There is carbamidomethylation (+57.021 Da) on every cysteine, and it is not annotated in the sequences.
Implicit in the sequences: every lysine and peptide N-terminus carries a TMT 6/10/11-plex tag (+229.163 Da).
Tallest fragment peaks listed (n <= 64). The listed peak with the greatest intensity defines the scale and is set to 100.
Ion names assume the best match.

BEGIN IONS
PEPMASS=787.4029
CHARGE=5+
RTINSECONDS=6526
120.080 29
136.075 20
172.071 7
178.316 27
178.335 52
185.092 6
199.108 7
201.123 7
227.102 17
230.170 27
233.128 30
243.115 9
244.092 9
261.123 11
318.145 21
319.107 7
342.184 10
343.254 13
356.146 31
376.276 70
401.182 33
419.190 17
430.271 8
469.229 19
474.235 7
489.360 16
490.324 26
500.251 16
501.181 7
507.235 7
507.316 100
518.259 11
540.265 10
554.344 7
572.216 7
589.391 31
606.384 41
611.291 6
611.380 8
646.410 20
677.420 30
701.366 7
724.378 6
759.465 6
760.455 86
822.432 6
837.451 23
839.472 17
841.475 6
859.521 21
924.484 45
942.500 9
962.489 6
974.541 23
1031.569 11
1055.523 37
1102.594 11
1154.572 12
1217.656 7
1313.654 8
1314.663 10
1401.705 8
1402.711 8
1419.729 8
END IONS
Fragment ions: 120.080 [Imm-F]; 136.075 [Imm-Y]; 172.071 [internal GN]; 199.108 [internal TP]; 201.123 [internal TV]; 227.102 [internal PE]; 230.170 [whole tag]; 233.128 [internal PY-CO]; 244.092 [internal DGA]; 261.123 [internal PY]; 318.145 [internal PYG]; 319.107 [internal SCA]; 343.254 [b1]; 356.146 [internal PEE]; 376.276 [y1]; 419.190 [internal PYGT]; 469.229 [internal PEEL]; 490.324 [b2]; 507.316 [y2]; 518.259 [internal PYGTV]; 540.265 [internal PEELA]; 589.391 [b3]; 606.384 [y3]; 646.410 [b4]; 677.420 [y4]; 760.455 [b5]; 837.451 [y5]; 859.521 [b6]; 924.484 [y6]; 974.541 [b7]; 1031.569 [b8]; 1055.523 [y7]; 1401.705 [b12-H2O]; 1402.711 [b12-NH3]; 1419.729 [b12]
Assignment: IFVGNVDGADTTPEELAALFAPYGTVMSCAVMK
Confidence: 0.99
Elemental formula: C170[13C]8H280N38[15N]2O53S3
Theoretical neutral mass: 3931.9816 Da
Mass error: -0.9 ppm
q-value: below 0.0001
Protein's organism: Homo sapiens
Residues whose order the peaks leave open: A9-T12, P13-V26

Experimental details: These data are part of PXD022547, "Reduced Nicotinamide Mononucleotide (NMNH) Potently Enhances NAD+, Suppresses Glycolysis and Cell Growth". organism=Homo sapiens. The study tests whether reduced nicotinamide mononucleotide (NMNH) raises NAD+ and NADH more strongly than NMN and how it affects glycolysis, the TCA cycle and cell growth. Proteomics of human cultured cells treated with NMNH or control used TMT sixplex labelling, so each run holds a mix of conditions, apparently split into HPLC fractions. Digestion of the proteins employed trypsin. Spectra were acquired by HCD fragmentation; the instrument was Orbitrap Fusion Lumos.